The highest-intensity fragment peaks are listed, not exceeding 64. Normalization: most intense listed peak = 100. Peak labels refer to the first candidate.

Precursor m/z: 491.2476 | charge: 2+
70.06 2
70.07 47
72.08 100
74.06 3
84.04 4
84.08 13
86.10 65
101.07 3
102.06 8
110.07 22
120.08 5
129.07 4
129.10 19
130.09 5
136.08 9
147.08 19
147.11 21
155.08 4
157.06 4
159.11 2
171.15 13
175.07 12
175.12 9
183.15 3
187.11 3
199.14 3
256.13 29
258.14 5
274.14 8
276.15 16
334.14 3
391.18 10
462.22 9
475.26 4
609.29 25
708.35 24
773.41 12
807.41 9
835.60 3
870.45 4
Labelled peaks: 72.08 [imm V]; 84.04 [imm E-H2O]; 84.08 [imm K-NH3]; 102.06 [imm E]; 120.08 [imm F]; 129.10 [y1-H2O]; 130.09 [y1-NH3]; 147.08 [a2]; 147.11 [y1]; 157.06 [b2-H2O]; 159.11 [int. SV-CO]; 171.15 [int. VV-CO]; 175.07 [b2]; 187.11 [int. SV]; 199.14 [int. VV]; 256.13 [b3-H2O]; 258.14 [y2-H2O]; 274.14 [b3]; 276.15 [y2]; 334.14 [int. FAD]; 391.18 [y3]; 462.22 [y4]; 609.29 [y5]; 708.35 [y6]; 807.41 [y7]
Best hit: SSVVFADEK (confidence 99%)
Molecular formula: C43H68N10O16
Monoisotopic mass: 980.4815 Da
Mass error: -0.8 ppm
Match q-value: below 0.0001
Protein match: Dedicator of cytokinesis protein 2 (DOCK2, Q92608)
Observed mass: 980.481 Da
Order taken from the database: none

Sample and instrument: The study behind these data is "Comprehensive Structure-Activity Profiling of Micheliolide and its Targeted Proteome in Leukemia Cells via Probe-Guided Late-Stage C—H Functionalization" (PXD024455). The sample under study is from Homo sapiens. Sample conditions: strain: M9-ENL1; material: cell lysate; extract: neutravidin pull-down with biotinylated micheliolide probe. Protein cleavage by trypsin. Mass spectrometer: Q Exactive Plus. Fragmentation method: HCD.